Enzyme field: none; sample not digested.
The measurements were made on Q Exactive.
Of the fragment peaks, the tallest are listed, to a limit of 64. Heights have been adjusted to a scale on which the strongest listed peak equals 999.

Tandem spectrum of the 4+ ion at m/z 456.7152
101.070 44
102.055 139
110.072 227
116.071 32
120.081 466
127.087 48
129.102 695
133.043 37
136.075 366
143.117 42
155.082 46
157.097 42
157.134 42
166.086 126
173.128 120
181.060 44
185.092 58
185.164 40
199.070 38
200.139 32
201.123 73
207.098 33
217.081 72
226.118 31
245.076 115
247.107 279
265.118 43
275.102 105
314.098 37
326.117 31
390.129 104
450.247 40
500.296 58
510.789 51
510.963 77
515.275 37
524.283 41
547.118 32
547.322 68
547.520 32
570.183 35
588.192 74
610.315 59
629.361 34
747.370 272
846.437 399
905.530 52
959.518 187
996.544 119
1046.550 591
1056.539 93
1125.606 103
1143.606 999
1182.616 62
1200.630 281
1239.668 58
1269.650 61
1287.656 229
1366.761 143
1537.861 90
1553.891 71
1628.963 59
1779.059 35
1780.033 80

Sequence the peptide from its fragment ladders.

Neutral precursor mass: 1822.832 Da, from m/z 456.7152 at charge 4+.

y ions read from the C-terminal end; the starting point is water plus a proton (19.018):
y1 166.086: +147.068 = F
y2 326.117: +160.031 = C(+57.02)
y4 610.315: +284.198 = a gap (could be K + R, in either order)
y5 747.370: +137.055 = H
y6 846.437: +99.067 = V
y7 959.518: +113.081 = L/I
y8 1046.550: +87.032 = S
y9 1143.606: +97.056 = P
y10 1200.630: +57.024 = G
y11 1287.656: +87.026 = S
From the last y ion up to MH+: 536.18 = residues not identified by this step

Partial sequence: <gap 536.18>SGPSLVH<gap 284.198>C[Carbamidomethyl]F. Read L as L or I.

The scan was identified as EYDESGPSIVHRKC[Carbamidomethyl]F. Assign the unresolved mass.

The gap of 536.18 is EYDE, calculated 536.175.
The gap of 284.198 is RK, calculated 284.196.
Its calculated mass is 1822.831 Da, and the precursor gives 1822.832.

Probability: 99%
Peak identities: y(9) (1143.606), y(8) (1046.550), immonium F (120.081), y(6) (846.437), immonium Y (136.075), y(10) (1200.630), y(5) (747.370), y(11) (1287.656), immonium H (110.072), y(7) (959.518), a(1) (102.055), y(1) (166.086), SI-CO internal (173.128), DE internal (245.076), b(2)-H2O (275.102), b(3)-H2O (390.129), y(9)-H2O (1125.606), SI internal (201.123), ES internal (217.081), y(10)-H2O (1182.616), y(11)-H2O (1269.650), y(4) (610.315), PS internal (185.092), GP-CO internal (127.087), GP internal (155.082), a(2) (265.118), PS-CO internal (157.097), ES-H2O internal (199.070), y(8)-NH3 2+ (515.275), immonium C(cam) (133.043), y(2) (326.117)